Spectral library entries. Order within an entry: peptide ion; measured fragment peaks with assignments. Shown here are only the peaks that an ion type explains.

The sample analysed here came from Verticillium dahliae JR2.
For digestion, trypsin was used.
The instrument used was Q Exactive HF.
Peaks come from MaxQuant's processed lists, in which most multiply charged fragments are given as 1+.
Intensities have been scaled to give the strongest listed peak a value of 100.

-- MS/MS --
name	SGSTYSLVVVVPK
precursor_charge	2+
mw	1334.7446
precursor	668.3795
#m/z (Th)	Abund	ion
129.102	42.2	y1-H2O
130.086	8.8	y1-NH3
136.076	25.6	Imm-Y
145.061	19.8	b2
147.113	26.8	y1
173.128	8.1	internal-SL-CO
199.143	8.2	internal-VV
201.123	6.0	internal-SL
214.082	15.8	b3-H2O
226.155	17.7	y2-H2O
232.092	9.6	b3
244.166	100.0	y2
298.213	11.6	internal-VVV
300.190	6.6	internal-SLV
312.226	5.6	internal-LVV
315.129	32.9	b4-H2O
343.234	26.8	y3
399.262	15.6	internal-SLVV
411.295	9.1	internal-LVVV
442.303	10.3	y4
478.195	5.2	b5-H2O
541.368	12.2	y5
640.443	14.8	y6
753.527	13.9	y7
840.556	39.7	y8
1003.623	13.1	y9
Confidence: 99%

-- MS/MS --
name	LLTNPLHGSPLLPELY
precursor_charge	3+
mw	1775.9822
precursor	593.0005
#m/z (Th)	Abund	ion
136.076	86.3	Imm-Y
182.081	97.7	y1
199.181	45.1	a2
227.175	21.5	b2
295.165	49.2	y2
324.227	10.8	internal-PLL
340.187	49.2	internal-LPE
467.260	7.8	b9²⁺
492.254	9.6	internal-PLHGS
521.260	22.6	y4
572.327	9.6	b11²⁺
789.463	17.3	b7
846.480	11.0	b8
915.506	16.4	b9-H2O
933.516	46.9	b9
1012.557	19.7	b10-H2O
1030.567	24.0	b10
1115.650	34.8	a11
1143.654	100.0	b11
1256.738	83.0	b12
Confidence: 99%